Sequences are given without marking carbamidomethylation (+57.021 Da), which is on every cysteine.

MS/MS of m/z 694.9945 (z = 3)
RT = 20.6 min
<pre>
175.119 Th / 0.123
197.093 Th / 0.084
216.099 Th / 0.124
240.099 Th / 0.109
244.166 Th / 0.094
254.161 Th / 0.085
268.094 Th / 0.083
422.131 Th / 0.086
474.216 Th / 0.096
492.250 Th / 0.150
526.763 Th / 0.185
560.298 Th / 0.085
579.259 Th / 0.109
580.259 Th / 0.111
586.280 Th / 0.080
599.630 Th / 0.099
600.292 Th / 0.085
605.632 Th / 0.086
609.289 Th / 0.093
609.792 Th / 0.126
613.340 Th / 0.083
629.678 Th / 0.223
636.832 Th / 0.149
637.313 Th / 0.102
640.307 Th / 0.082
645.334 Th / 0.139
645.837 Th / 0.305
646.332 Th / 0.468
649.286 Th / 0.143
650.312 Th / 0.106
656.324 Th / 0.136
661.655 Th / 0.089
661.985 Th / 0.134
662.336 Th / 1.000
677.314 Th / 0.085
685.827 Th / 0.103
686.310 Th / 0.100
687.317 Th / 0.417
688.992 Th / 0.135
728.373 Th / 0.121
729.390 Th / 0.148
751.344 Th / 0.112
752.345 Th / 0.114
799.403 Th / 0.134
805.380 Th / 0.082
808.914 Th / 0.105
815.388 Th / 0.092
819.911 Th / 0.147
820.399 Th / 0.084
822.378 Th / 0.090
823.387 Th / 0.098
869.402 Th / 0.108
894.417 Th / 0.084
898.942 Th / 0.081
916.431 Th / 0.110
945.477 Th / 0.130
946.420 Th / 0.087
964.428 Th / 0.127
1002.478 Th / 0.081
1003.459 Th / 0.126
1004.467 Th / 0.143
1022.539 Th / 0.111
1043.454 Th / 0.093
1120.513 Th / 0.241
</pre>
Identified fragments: 175.12 is y1, 613.34 is y5, 728.37 is y6, 799.40 is y7, 492.25 is y9++, 808.91 is y14++, 805.38 is b7, 869.40 is y8-NH3, 526.76 is y10-H3PO4++, 1004.47 is y17-H2O++, 946.42 is b17-NH3++, 662.34 is prec-H3PO4+++, 688.99 is prec-H2O+++
Candidates, best first:
1. GLES[+79.9663]PLKKS[+79.9663]PSADSIHTR - fairly confident, 90%
Share of listed intensity explained: 27%
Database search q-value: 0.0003
Protein match: Phosphatidylinositide phosphatase SAC2 (Inpp5f, Q8CDA1)
Species: Mus musculus

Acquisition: Sample species: Mus musculus. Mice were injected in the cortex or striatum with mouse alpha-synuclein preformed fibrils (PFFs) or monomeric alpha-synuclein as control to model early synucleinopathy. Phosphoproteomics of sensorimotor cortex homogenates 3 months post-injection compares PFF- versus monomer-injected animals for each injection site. Sample details: strain: C57; material: sensorimotor cortex homogenate; treatment: alpha-synuclein preformed fibrils; time: 3 months post-injection; extract: phosphopeptide enrichment (PolyMAC). The peptides come from proteins digested with trypsin. Acquisition details: instrument Orbitrap Fusion Lumos, fragmentation HCD.